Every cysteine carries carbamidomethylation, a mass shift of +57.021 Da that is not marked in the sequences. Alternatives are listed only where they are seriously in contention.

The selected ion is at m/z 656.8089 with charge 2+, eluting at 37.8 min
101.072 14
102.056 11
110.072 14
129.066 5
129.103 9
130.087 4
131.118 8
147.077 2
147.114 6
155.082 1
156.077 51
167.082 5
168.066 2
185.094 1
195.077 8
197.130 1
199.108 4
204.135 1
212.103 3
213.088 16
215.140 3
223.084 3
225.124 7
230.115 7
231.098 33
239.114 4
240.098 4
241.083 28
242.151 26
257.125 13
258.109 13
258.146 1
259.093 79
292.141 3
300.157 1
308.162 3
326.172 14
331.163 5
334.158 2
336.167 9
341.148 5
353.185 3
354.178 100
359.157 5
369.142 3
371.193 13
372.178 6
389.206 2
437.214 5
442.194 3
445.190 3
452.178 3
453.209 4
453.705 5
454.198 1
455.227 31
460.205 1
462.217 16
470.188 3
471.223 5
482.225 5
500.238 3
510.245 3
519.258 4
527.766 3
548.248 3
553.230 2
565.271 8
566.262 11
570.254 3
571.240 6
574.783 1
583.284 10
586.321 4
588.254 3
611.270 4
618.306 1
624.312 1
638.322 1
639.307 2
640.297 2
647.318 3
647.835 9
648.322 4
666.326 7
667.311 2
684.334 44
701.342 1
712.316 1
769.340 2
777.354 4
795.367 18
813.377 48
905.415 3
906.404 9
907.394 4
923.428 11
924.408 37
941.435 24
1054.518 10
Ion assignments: 156.077 (y1); 257.125 (y2); 354.178 (y3); 455.227 (y4); 583.284 (y5); 684.334 (y6); 813.377 (y7); 941.435 (y8); 471.223 (y8^2); 1054.518 (y9); 527.766 (y9^2); 259.093 (b2); 372.178 (b3); 500.238 (b4); 239.114 (y2-18); 336.167 (y3-18); 437.214 (y4-18); 565.271 (y5-18); 566.262 (y5-17); 666.326 (y6-18); 667.311 (y6-17); 334.158 (y6-17^2); 795.367 (y7-18); 923.428 (y8-18); 924.408 (y8-17); 462.217 (y8-18^2); 241.083 (b2-18); 482.225 (b4-18); 611.270 (b5-18); 712.316 (b6-18); 102.056 (a1); 231.098 (a2); 199.108 (internal TP); 212.103 (internal TQ-18); 230.115 (internal TQ); 240.098 (internal QE-18); 242.151 (internal IQ); 258.109 (internal QE); 300.157 (internal TPT); 331.163 (internal TQT); 341.148 (internal QET-18); 353.185 (internal EIQ-18); 359.157 (internal QET); 371.193 (internal EIQ); 460.205 (internal ETQT); 101.072 (imm. Q); 110.072 (imm. H)
Top candidate: EEIQETQTPTH (very strong)
Theoretical neutral mass: 1311.5943 Da | Precursor error: +6.8 ppm | Protein: MKI67 FHA domain-interacting nucleolar phosphoprotein (NIFK, Q9BYG3) | Observed mass: 1311.603 Da | Residues the ladder does not order: none

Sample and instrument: Derived from Homo sapiens. Conditions of this sample: method: Q Exactive, LC-MS/MS. Tandem mass spectra were obtained by HCD.